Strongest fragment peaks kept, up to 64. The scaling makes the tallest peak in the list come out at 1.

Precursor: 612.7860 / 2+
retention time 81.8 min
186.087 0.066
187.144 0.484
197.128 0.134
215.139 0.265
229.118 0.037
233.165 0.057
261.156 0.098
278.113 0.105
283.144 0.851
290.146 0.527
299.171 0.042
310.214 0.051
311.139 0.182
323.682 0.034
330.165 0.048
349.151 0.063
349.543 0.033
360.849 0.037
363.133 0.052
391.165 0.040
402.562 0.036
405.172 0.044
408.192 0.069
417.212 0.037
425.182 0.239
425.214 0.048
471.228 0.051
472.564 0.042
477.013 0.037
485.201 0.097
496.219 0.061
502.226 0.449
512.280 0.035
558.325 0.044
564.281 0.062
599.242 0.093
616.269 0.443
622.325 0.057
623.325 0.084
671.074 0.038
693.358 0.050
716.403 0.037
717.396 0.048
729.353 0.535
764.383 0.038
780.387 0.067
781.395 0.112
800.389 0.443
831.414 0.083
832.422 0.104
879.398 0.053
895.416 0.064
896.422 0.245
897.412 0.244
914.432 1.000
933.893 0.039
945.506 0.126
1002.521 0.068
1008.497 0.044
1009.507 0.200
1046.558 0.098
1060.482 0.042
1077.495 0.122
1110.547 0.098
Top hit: FYNALNPDDR
Match probability: 99%
Mods: none; Molecular formula: C54H77N15O18; Precursor mass error: +0.3 ppm; Intensity explained: 63%; Bond coverage: 8 of 9; Organism: Chlorobaculum tepidum; Residues the ladder does not order: D9-R10
Marked peaks: 186.087 is internal NA, 278.113 is internal YN, 283.144 is a2, 290.146 is y2, 299.171 is internal NAL, 311.139 is b2, 349.151 is internal YNA, 405.172 is y3, 425.182 is b3, 485.201 is y4-NH3, 496.219 is b4, 502.226 is y4, 599.242 is y5-NH3, 616.269 is y5, 729.353 is y6, 800.389 is y7, 896.422 is y8-H2O, 897.412 is y8-NH3, 914.432 is y8, 1077.495 is y9
Likely co-fragmented peptide: ITIDSATLM[Oxidation]NK (2+, m/z 611.82): 215.139 is b2, 261.156 is y2, 408.192 is y3, 622.325 is y5, 693.358 is y6, 780.387 is y7, 895.416 is y8, 1008.497 is y9

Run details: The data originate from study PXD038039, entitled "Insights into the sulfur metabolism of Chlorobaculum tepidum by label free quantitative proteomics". Sample: Chlorobaculum tepidum TLS. For digestion, trypsin was used. These are HCD spectra.